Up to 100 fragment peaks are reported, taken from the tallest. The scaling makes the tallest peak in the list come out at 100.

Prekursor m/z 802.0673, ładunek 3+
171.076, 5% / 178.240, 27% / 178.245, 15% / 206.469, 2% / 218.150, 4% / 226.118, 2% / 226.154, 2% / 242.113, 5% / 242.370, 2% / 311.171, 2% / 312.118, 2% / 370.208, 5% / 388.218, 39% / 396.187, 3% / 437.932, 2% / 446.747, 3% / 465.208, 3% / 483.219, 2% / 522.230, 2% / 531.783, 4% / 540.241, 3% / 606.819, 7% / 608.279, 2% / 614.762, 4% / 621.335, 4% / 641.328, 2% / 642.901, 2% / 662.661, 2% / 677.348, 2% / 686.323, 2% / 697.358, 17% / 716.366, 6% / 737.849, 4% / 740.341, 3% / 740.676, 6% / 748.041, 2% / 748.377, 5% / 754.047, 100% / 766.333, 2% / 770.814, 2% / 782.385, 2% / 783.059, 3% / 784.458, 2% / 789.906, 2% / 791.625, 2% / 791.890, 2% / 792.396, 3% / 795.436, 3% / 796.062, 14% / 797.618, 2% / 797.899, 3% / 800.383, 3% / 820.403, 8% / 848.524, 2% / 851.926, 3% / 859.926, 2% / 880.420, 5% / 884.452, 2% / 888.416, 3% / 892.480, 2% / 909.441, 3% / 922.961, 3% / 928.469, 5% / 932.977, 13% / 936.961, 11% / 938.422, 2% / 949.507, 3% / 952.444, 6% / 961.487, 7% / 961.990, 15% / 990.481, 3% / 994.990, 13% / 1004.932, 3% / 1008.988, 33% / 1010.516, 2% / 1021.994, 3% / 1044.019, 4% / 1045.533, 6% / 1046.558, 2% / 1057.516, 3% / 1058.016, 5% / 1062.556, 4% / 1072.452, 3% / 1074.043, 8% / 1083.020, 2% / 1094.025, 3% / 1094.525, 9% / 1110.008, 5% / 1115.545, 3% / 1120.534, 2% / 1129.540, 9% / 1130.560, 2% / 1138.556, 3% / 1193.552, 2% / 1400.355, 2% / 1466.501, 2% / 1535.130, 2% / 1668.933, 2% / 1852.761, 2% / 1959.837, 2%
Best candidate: GSP(+15.99)GPAGPKGSPGEAGRP(+15.99)GEAGLP(+15.99)GAK
Confidence: moderate
Neutral mass: 2403.180 Da
Peaks accounted for: 754.047: y25^3; 388.218: y4; 1008.988: b23^2; 961.990: y21^2 iso1; 796.062: parent-H2O^3; 932.977: y20^2; 1129.540: b26^2; 1094.525: b25^2 iso1; 820.403: y18^2; 1074.043: y24^2; 606.819: y13^2; 961.487: y21^2; 716.366: y24^3; 952.444: b22^2; 1045.533: y23^2; 242.113: internal GSP; 928.469: y10; 370.208: y4-H2O; 748.377: y16^2; 218.150: y2; 1094.025: b25^2; 540.241: b7; 465.208: b6-H2O; 909.441: b11; 783.059: y26^3; 396.187: internal P(+15.99)GPAG; 792.396: y17^2 iso1; 888.416: b20^2; 522.230: b7-H2O; 791.890: y17^2; 483.219: b6; 1130.560: y25^2; 1120.534: b26-H2O^2; 884.452: y19^2; 226.118: internal GPA

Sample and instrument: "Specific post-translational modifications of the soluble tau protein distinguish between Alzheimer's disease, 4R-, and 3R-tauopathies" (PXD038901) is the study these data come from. The sample comes from Homo sapiens. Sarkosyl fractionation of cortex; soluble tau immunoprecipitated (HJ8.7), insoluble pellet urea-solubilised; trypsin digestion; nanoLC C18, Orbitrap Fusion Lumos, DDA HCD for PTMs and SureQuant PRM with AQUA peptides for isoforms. The proteins were cleaved with trypsin. The mass spectrometer used was Orbitrap Fusion Lumos, with HCD as the fragmentation method.